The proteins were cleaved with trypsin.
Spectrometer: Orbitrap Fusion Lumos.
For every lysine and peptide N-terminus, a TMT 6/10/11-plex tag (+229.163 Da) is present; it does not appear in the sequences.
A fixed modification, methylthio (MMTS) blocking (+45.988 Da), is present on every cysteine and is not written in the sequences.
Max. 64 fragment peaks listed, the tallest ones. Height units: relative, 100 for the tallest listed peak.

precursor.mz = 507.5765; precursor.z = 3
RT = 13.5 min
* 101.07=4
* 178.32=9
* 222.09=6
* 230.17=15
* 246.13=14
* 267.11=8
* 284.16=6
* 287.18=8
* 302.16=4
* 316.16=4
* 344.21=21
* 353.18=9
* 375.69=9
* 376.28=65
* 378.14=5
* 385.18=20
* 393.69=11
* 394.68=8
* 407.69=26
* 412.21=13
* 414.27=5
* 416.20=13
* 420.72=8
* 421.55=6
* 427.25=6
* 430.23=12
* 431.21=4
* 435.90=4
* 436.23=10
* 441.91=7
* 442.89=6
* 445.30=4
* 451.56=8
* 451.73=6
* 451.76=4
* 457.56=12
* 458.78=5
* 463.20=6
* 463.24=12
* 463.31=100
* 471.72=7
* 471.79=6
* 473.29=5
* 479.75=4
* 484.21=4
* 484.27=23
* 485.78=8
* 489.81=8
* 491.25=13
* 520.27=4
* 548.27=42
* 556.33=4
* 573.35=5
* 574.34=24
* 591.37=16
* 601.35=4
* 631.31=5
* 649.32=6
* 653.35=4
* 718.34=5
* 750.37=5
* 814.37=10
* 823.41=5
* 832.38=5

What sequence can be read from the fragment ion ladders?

The neutral mass of the precursor (m/z 507.5765, 3+) is 1519.708 Da.

y series (read from the C-terminus; start 19.018, water plus a proton):
y1 376.28: +357.26 = K(+229.16)
y2 463.31: +87.03 = S
y3 591.37: +128.06 = Q
From the last y ion to the whole peptide (MH+): 929.34 = a stretch that the mass alone does not identify

b series from the N-terminal end, starting value H+ (1.007):
b1 344.21: +343.20 = N with the terminal +229.16
b2 491.25: +147.04 = M(+15.99)
b3 548.27: +57.02 = G
b4 649.32: +101.05 = T

Joining the ladders at b 649.32 and y 591.37: 281.03 = a stretch that the mass alone does not identify

Result: NM[Oxidation]GT(281.03 Da)QSK, incomplete where a mass is shown.

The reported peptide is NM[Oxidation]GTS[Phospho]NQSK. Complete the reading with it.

S[Phospho]N weighs 281.041, for the gap of 281.03.
Total: 1519.711 Da calculated, 1519.708 Da from the precursor.

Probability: 85%
Also possible: NM[Oxidation]GT[Phospho]SNQSK (10%)
Assignments, taking the likeliest candidate:
101.07 → imm(Q)
230.17 → intact tag
287.18 → y3-H2O++
344.21 → b1
376.28 → y1
427.25 → b2-CH4SO
445.30 → y2-H2O
463.31 → y2
484.27 → b3-CH4SO
491.25 → b2
520.27 → a3
548.27 → b3
573.35 → y3-H2O
574.34 → y3-NH3
591.37 → y3
631.31 → b4-H2O
649.32 → b4
718.34 → b5-H3PO4
832.38 → b6-H3PO4